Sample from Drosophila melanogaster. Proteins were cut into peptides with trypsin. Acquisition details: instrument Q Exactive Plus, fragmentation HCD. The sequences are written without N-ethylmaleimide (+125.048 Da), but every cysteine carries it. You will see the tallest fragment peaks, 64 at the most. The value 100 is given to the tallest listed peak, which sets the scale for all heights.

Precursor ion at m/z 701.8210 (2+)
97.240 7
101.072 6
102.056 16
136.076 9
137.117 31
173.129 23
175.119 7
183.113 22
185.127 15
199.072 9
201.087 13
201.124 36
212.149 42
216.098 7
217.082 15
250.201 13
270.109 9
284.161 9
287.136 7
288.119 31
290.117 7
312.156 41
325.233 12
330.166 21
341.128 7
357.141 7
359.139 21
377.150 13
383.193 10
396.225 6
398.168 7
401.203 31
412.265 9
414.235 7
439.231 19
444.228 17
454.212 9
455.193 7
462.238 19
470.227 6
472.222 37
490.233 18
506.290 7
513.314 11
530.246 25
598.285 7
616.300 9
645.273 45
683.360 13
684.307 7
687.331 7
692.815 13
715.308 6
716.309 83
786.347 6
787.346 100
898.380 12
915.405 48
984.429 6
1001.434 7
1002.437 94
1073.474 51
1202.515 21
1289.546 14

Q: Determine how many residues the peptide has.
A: Its length is 13 residues.

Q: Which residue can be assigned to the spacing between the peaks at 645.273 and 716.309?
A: The residue mass of alanine (A) is 71.037, which matches the gap of 71.036.

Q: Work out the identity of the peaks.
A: 185.127: y1, 530.246: y4, 645.273: y5, 716.309: y6, 787.346: y7, 915.405: y8, 1073.474: y10, 1202.515: y11, 1289.546: y12, 201.124: b2, 330.166: b3, 401.203: b4, 616.300: b6, 687.331: b7, 1002.437: b10, 898.380: y8-NH3, 183.113: b2-H2O, 312.156: b3-H2O, 383.193: b4-H2O, 470.227: b5-H2O, 598.285: b6-H2O, 984.429: b10-H2O, 173.129: a2, 692.815: prec-H2O++, 199.072: int(SE-H2O), 201.087: int(EA), 216.098: int(SQ), 217.082: int(SE), 270.109: int(SEA-H2O), 287.136: int(ASQ), 288.119: int(SEA), 101.072: immonium Q, 102.056: immonium E

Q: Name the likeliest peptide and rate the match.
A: LSEASQAADESER(+10) (confidence 99%)

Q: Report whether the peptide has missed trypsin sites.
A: No, none.

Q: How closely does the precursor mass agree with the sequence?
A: Error in ppm: +1.9 (calculated m/z 701.8196).